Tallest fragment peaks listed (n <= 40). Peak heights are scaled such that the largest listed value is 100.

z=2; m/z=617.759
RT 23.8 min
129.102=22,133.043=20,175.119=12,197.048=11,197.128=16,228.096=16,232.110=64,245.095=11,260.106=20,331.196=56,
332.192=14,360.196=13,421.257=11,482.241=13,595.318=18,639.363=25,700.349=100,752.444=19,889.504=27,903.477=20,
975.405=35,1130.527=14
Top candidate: C[+57.0215]VC[+57.0215]DPGWGGAR
How sure: 0.90
Molecular formula: C50H75N17O16S2 | Theoretical neutral mass: 1233.5019 Da | Explained intensity: 47% | Protein's organism: Caenorhabditis elegans | Precursor neutral mass: 1233.503 Da | Order taken from the database: C1-V2, C3-D4, P5-W7, G8-A10
Explained peaks:
129.102=22 (?),133.043=20 (a1),175.119=12 (y1),197.048=11 (?),197.128=16 (?),228.096=16 (?),232.110=64 (a2),245.095=11 (?),260.106=20 (b2),331.196=56 (?),
332.192=14 (?),360.196=13 (y4),421.257=11 (?),482.241=13 (?),595.318=18 (?),639.363=25 (?),700.349=100 (y7),752.444=19 (?),889.504=27 (?),903.477=20 (?),
975.405=35 (y9),1130.527=14 (?)

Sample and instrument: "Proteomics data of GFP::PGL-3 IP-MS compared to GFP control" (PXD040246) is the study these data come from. Sample organism: Caenorhabditis elegans. Sample conditions: material: embryos; treatment: heat stress (26 °C); extract: GFP-Trap immunoprecipitation. Digestion was done with trypsin. These are HCD spectra acquired on Orbitrap Exploris 480.